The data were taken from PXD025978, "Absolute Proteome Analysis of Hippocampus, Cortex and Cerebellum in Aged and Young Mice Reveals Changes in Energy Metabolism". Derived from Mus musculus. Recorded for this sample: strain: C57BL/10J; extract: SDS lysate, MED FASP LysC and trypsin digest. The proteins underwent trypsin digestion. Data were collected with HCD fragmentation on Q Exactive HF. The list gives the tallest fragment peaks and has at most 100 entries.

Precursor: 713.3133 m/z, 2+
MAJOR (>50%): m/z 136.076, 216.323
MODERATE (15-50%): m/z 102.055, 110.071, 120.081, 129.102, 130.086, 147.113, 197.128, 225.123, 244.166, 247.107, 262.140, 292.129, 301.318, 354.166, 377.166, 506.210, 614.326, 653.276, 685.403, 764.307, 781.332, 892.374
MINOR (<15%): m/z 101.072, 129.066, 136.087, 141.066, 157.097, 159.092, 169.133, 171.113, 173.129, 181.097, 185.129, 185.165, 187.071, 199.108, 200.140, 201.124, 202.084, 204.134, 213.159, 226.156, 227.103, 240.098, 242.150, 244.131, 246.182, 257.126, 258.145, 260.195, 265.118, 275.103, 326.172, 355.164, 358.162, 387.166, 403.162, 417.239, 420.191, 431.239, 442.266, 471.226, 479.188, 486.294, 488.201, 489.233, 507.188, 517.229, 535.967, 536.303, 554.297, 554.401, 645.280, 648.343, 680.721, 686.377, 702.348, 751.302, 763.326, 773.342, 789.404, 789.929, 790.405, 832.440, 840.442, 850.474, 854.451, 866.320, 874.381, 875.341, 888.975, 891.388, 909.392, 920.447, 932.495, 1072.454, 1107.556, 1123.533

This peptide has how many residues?
11 residues.

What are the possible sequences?
[Gln->pyro-Glu]-QLEYQQFEDDK
ID confidence: firm
Close rivals: nothing close

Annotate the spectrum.
101.072 is imm Q, 102.055 is imm E, 120.081 is imm F, 129.102 is y1-18, 130.086 is y1-17, 136.076 is imm Y, 147.113 is y1, 197.128 is a2, 225.123 is b2, 244.131 is y2-18, 257.126 is int QQ, 262.140 is y2, 292.129 is int YQ, 326.172 is a3, 354.166 is b3, 377.166 is y3, 488.201 is y4-18, 489.233 is a4, 506.210 is y4, 517.229 is b4, 645.280 is b5, 653.276 is y5, 763.326 is y6-18, 764.307 is y6-17, 773.342 is b6, 781.332 is y6, 891.388 is y7-18, 892.374 is y7-17, 909.392 is y7, 1072.454 is y8